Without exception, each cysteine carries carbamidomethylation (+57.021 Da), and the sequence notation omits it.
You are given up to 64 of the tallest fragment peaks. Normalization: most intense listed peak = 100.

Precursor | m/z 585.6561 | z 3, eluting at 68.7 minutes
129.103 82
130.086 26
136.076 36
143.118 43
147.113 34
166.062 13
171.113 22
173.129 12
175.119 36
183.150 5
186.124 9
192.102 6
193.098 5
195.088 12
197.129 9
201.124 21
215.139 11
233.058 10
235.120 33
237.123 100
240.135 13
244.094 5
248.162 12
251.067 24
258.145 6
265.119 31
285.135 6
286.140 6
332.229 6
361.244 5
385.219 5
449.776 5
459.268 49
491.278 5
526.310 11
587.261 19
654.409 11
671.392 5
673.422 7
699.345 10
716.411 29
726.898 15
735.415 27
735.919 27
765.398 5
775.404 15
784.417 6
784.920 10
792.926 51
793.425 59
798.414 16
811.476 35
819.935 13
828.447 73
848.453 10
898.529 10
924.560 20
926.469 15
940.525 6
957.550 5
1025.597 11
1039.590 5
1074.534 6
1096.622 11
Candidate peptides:
1. VADQLRDQLEKGNLR - 99%
Formula: C73H127N25O25 | Calculated monoisotopic mass: 1753.9435 Da | Mass error: +1.7 ppm | Matched intensity: 45% | Protein: Myosin-14 (MYH14, Q7Z406) | Protein positions: 1881-1895 | Taxon: Homo sapiens
Fragment ions:
y14++	828.447
y13++ isotope	793.425
y13++	792.926
y4	459.268
a2	143.118
y1	175.119
y7-H2O	811.476
y6	716.411
y12++ isotope	735.919
y12++	735.415
b2	171.113
b7	798.414
y12-NH3++	726.898
b8	926.469
y14-NH3++	819.935
y13-NH3++ isotope	784.920
a3	258.145
b3	286.140
y13-NH3++	784.417
y8-NH3	940.525
y8	957.550
y11++	671.392
y3-NH3	385.219

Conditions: Sample source (organism): Homo sapiens. Conditions of this sample: material: colon mucosa biopsy; clinical group: rheumatoid arthritis, gastrointestinal healthy; method: label-free LC-MS/MS, Q Exactive Plus, positive DDA. The digest was prepared with trypsin. Fragmentation method: HCD.